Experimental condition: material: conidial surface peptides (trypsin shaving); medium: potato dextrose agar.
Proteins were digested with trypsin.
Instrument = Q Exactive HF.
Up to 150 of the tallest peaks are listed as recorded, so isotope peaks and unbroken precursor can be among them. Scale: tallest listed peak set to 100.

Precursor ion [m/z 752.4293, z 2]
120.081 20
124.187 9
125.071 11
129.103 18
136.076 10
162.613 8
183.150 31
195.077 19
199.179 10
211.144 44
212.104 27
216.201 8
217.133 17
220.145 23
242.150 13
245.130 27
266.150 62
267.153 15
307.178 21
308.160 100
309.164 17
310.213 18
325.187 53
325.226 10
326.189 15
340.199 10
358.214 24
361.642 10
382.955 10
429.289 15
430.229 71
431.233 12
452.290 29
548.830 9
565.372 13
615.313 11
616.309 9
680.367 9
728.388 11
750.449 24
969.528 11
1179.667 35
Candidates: {"NPIPLLQIGQPGEK": 0.90}
Modified residues: none
Calculated monoisotopic mass: 1502.8457 Da
Precursor error: -1.1 ppm
Backbone bonds with an ion: 6 of 13
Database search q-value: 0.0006
Fragment assignments: 129.103 is y1-H2O, 183.150 is PI-CO internal, 195.077 is b2-NH3, 211.144 is PI internal, 212.104 is b2, 242.150 is LQ internal, 307.178 is b3-H2O, 308.160 is b3-NH3, 309.164 is b3-NH3 iso1, 325.187 is b3, 326.189 is b3 iso1, 430.229 is y4, 431.233 is y4 iso1, 565.372 is PLLQI internal, 615.313 is y6, 728.388 is y7, 969.528 is y9, 1179.667 is y11